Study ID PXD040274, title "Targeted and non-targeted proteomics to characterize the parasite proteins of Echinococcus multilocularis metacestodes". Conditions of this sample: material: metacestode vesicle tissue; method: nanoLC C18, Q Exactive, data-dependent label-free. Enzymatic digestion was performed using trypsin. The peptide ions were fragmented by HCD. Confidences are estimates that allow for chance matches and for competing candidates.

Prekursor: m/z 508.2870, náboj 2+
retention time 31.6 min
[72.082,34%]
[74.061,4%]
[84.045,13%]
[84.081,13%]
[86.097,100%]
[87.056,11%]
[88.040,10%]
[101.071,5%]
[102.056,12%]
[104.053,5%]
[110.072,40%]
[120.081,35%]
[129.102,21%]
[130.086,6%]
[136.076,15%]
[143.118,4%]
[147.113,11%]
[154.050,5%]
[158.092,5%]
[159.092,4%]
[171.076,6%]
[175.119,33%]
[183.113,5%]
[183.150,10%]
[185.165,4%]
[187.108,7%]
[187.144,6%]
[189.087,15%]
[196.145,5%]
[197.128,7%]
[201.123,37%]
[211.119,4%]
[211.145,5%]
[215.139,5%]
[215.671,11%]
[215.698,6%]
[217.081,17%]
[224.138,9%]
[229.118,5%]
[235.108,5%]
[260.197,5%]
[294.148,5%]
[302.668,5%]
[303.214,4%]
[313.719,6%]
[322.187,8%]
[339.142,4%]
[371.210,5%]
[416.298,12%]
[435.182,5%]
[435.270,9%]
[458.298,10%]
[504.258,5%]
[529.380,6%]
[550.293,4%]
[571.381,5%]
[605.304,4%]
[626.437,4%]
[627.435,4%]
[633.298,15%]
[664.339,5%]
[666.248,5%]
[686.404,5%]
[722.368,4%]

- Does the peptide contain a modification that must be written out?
  No, none.

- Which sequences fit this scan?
  SEIDLPTLK
Posterior probability: 99%

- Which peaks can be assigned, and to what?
  * 147.113 = y1 +K
* 260.197 = y2 +L
* 458.298 = y4 +PT
* 571.381 = y5 +L
* 686.404 = y6 +D
* 217.081 = b2 +SE
* 129.102 = y1-18
* 130.086 = y1-17
* 189.087 = a2
* 74.061 = imm(T)
* 84.045 = imm(E-18)
* 84.081 = imm(K-17)
* 86.097 = imm(L/I)
* 88.040 = imm(D)
* 102.056 = imm(E)